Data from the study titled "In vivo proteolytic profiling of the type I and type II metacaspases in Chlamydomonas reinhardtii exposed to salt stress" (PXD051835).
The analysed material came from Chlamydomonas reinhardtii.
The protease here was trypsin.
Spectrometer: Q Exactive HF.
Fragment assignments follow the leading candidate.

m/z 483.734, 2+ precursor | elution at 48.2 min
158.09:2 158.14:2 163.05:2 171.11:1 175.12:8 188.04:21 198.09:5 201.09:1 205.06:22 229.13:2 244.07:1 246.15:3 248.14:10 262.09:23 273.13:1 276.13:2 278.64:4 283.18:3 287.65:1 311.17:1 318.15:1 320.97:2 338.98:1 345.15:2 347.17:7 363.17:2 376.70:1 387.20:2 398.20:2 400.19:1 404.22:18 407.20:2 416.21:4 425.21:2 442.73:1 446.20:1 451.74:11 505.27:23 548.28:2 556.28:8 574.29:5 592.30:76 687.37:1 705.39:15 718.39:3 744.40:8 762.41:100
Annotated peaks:
762.41	y8
592.30	y6
262.09	b3
505.27	y5
205.06	b2
404.22	y4
705.39	y7
451.74	parent-CH4SO++
175.12	y1
744.40	y8-H2O
198.09	b3-CH4SO
574.29	y6-H2O
246.15	y2
398.20	b5-CH4SO
229.13	y2-NH3
158.09	y1-NH3
387.20	y4-NH3
171.11	int GL
244.07	b3-H2O
318.15	int M(ox)GL
311.17	b4-CH4SO
287.65	y6-H2O++
687.37	y7-H2O
Shortlist:
1. GM(ox)GLSTGTAR (very high)
Modified residues: oxidation on M2 | Theoretical neutral mass: 965.4600 Da | Cleavages seen: 7 of 9 | Species: Chlamydomonas reinhardtii | Measured neutral mass: 965.453 Da